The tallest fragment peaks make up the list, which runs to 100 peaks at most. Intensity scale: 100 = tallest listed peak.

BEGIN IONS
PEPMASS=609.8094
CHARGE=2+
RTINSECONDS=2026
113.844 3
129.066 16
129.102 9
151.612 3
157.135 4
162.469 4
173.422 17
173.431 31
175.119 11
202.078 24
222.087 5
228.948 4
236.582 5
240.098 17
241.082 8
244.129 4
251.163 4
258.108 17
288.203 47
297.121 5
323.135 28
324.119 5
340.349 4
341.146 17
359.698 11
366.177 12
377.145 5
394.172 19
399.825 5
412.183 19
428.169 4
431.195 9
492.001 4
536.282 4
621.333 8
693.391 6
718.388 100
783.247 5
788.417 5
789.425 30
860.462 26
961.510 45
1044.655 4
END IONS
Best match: EQTAAPAFDLR (0.99)
Theoretical neutral mass: 1217.6041 Da
Share of listed intensity explained: 61%
Bond coverage: 7 of 10
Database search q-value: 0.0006
From protein: Titin (LOC106582275, A0A1S3NZ45)
Order taken from the database: E1-Q2, A7-D9
Fragment ions: {"175.119": "y1", "240.098": "b2-18", "241.082": "b2-17", "244.129": "int(TAA)", "258.108": "b2", "288.203": "y2", "341.146": "b3-18", "359.698": "y6^2", "412.183": "b4-18", "431.195": "int(PAFD)", "536.282": "y10-18^2", "621.333": "y5", "718.388": "y6", "789.425": "y7", "860.462": "y8", "961.510": "y9"}

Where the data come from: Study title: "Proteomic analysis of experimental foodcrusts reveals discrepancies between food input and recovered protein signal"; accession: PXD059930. Proteolytic enzyme: trypsin. Setup: Orbitrap Fusion, HCD.